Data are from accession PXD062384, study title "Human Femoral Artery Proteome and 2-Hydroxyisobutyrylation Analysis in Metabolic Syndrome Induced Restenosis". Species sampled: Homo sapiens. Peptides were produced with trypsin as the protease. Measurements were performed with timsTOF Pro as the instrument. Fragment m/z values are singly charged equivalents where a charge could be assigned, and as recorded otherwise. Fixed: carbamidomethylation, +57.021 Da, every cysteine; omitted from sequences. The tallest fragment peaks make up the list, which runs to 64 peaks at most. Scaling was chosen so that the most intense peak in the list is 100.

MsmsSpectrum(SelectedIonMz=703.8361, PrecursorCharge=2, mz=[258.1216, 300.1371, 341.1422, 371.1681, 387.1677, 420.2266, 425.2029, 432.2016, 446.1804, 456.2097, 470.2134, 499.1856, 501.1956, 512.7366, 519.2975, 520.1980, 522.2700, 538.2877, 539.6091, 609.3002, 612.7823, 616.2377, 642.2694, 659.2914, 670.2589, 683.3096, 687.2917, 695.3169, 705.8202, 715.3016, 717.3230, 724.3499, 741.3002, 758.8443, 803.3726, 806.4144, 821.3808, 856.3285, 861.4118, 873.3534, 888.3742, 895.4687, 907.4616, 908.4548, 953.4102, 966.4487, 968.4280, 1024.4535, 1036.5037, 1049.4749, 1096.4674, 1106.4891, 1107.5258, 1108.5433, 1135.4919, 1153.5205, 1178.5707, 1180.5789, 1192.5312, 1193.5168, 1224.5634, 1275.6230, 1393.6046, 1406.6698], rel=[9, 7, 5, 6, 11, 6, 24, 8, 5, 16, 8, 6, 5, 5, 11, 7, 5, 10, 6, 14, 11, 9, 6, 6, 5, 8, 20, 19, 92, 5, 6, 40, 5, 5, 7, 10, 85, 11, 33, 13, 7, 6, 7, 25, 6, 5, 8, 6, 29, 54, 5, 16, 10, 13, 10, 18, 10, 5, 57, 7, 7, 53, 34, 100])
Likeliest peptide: MPAAETTGEVCLK (prob. 99%)
Elemental formula: C58H99N15O21S2 | Share of listed intensity explained: 26% | Backbone bonds with an ion: 8 of 12 | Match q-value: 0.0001 | From protein: von Willebrand factor A domain-containing protein 5A (VWA5A, O00534) | Position in protein: 507-519 | Species: Homo sapiens | Measured neutral mass: 1405.658 Da
Peak assignments:
300.14,b3
371.17,b4
420.23,y3
519.30,y4
695.32,prec-NH3^2
806.41,y7
888.37,b9
907.46,y8
1036.50,y9
1107.53,y10
1178.57,y11
1275.62,y12
1406.67,prec